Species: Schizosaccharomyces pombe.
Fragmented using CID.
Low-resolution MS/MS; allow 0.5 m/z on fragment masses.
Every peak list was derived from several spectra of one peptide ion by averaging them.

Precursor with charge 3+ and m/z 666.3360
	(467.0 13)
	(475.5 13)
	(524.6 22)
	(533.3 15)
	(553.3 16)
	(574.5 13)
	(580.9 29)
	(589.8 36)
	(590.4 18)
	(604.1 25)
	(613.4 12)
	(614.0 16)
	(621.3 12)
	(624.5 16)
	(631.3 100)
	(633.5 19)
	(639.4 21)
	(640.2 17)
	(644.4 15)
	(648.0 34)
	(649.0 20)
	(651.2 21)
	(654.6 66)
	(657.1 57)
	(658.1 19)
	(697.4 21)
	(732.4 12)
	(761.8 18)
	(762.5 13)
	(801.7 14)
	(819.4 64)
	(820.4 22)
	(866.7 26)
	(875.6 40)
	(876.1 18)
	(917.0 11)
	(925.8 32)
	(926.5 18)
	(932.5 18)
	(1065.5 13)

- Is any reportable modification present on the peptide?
  No modification to report.

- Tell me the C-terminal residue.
  K, that is, lysine.

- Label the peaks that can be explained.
  732.4 = y6, 819.4 = y7, 932.5 = y8, 467.0 = y8^2, 1065.5 = b9, 533.3 = b9^2, 589.8 = b10^2, 633.5 = b11^2, 697.4 = b12^2, 761.8 = b13^2, 875.6 = b15^2, 925.8 = b16^2, 580.9 = b10-H2O^2, 624.5 = b11-H2O^2, 917.0 = b16-H2O^2, 866.7 = y15^2 or b15-H2O^2, 820.4 = y7+i

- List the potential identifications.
  HQLLDQNSELSQENLTK
Certainty: almost certain, 99%

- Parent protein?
  tRNA (guanine(26)-N(2))-dimethyltransferase (trm1, Q9P804), residues 83 to 99.

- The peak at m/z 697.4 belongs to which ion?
  m/z: 697.4 | Ion: b12^2 | Description: the first 12 residues (HQLLDQNSELSQ), charge 2+